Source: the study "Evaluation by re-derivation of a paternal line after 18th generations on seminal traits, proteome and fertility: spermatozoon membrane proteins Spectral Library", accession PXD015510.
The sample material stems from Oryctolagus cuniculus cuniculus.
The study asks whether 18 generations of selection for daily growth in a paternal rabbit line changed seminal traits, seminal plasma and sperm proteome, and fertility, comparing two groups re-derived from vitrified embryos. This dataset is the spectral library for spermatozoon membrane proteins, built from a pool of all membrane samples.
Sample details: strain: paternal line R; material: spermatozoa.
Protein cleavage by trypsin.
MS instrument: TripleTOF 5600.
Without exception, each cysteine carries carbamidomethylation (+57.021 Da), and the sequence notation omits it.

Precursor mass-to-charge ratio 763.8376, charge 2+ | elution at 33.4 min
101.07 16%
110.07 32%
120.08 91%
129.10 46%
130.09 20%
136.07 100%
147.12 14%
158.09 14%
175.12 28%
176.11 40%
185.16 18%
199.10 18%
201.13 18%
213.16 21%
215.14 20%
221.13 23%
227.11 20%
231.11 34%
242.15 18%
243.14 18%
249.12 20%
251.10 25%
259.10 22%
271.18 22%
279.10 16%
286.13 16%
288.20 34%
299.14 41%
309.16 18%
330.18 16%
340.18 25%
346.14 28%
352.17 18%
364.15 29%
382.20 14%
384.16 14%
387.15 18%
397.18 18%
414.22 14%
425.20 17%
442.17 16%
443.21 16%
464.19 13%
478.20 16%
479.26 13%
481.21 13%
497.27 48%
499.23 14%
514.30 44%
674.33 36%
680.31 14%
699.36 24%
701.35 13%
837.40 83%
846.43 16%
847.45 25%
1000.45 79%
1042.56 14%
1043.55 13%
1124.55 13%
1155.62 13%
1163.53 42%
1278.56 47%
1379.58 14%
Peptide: FTDYYYCPELR
Probability: 0.99
Alternative assignments: -
Calculated monoisotopic mass: 1525.6548 Da
Mass error: +3.8 ppm
Intensity explained: 49%
Precursor neutral mass: 1525.661 Da
Residues the ladder does not order: P8-E9
Marked peaks: immonium Y 136.07; immonium F 120.08; y6 837.40; y7 1000.45; y4-NH3 497.27; y9 1278.56; y4 514.30; y8 1163.53; y5 674.33; y2 288.20; b2-H2O 231.11; b3 364.15; y1 175.12; b3-H2O 346.14; a2 221.13; y2-NH3 271.18; b2 249.12; int DY 279.10; y10 1379.58